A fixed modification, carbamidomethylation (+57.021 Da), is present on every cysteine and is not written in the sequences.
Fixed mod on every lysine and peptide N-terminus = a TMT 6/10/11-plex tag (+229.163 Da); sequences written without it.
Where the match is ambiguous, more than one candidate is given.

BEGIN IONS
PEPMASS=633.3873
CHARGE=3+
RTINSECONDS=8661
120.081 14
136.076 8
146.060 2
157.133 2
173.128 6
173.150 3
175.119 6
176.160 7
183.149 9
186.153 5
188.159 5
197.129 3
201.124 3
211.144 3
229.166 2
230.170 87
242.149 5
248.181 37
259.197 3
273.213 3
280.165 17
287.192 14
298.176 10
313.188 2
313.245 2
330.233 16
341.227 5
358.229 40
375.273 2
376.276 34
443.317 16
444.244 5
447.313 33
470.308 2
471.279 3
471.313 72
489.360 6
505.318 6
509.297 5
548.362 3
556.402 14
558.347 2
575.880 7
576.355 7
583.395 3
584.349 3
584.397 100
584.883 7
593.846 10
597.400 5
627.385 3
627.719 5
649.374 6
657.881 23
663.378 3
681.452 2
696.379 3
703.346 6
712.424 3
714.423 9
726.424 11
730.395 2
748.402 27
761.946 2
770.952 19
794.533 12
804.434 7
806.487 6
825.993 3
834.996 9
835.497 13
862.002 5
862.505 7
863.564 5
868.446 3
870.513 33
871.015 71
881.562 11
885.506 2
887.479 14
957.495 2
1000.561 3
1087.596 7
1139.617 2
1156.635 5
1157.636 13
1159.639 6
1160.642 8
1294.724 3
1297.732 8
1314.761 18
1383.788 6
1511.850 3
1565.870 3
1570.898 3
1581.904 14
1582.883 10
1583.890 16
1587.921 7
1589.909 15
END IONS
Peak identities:
y1 +K	376.276
y2 +A	447.313
y3 +E	576.355
y5 +DG	748.402
y7^2+ +IR	509.297
y10 +PLS	1314.761
y10^2+	657.881
y11^2+ +L	714.423
y13^2+ +AL	806.487
b1 +G	287.192
b2 +A	358.229
b3 +L	471.313
b4 +L	584.397
b5 +P	681.452
b6 +L	794.533
b7 +S	881.562
b9^2+ +IR	575.880
b12^2+ +DGE	726.424
b13^2+ +A	761.946
y3-H2O	558.347
y3-NH3^2+	280.165
y5-H2O	730.395
y6-NH3	887.479
y6-NH3^2+	444.244
y7-NH3	1000.561
y8-NH3	1087.596
y10-NH3	1297.732
y10-NH3^2+	649.374
a1	259.197
a2	330.233
a3	443.317
a4	556.402
prec-H2O^3+	627.385
internal LS-CO	173.128
internal LP-CO	183.149
internal LS	201.124
internal LP	211.144
internal PLS	298.176
internal LSIR	470.308
whole tag	230.170
prec-H2O^3+ 13C	627.719
First choice: GALLPLSIRDGEAK
Conf.: 99%
Elemental formula: C79[13C]8H150N20[15N]2O24
Precursor error: -0.1 ppm
Bonds covered: 11 of 13
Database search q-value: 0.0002
Protein match: Exocyst complex component 2 (EXOC2, Q96KP1)
Residues: 519-532
Species: Homo sapiens
Observed mass: 1897.140 Da

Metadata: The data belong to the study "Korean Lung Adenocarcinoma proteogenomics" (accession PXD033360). Sampled organism(s): Homo sapiens. The sample: material: lung tissue; clinical group: never-smoker lung adenocarcinoma without EGFR or ALK alteration; extract: tryptic peptides, high-pH reversed-phase fraction, global proteome; fraction: 17. Peptides were generated by digestion with trypsin. Measured on Q Exactive (HCD).